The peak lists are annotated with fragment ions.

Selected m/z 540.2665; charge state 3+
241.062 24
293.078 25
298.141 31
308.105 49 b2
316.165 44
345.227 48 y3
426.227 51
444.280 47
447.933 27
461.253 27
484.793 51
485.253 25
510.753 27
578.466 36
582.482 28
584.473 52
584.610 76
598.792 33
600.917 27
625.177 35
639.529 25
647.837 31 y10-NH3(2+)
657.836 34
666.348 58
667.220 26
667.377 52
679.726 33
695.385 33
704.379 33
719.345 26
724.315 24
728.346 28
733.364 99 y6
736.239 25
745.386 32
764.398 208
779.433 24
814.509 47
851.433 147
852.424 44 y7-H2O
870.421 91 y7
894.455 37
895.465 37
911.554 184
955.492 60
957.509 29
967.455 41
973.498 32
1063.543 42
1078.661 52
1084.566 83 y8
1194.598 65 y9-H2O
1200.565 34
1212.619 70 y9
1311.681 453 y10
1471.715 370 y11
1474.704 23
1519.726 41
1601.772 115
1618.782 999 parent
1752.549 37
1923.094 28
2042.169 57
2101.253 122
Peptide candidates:
1) FC(cam)VQK(hib)HSWDGLR, probability 0.90
PTMs: carbamidomethylation on C2 and hydroxyisobutyrylation on K5
Theoretical neutral mass: 1617.7722 Da
Precursor mass error: +3.4 ppm
Order taken from the database: S7-D9, G10-R12

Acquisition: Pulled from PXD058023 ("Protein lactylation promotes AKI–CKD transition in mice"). organism=Mus musculus. Peptides were generated by digestion with trypsin. These spectra were measured on timsTOF Pro. Multiply charged fragments may be listed at their singly charged m/z, since the data were charge-deconvoluted.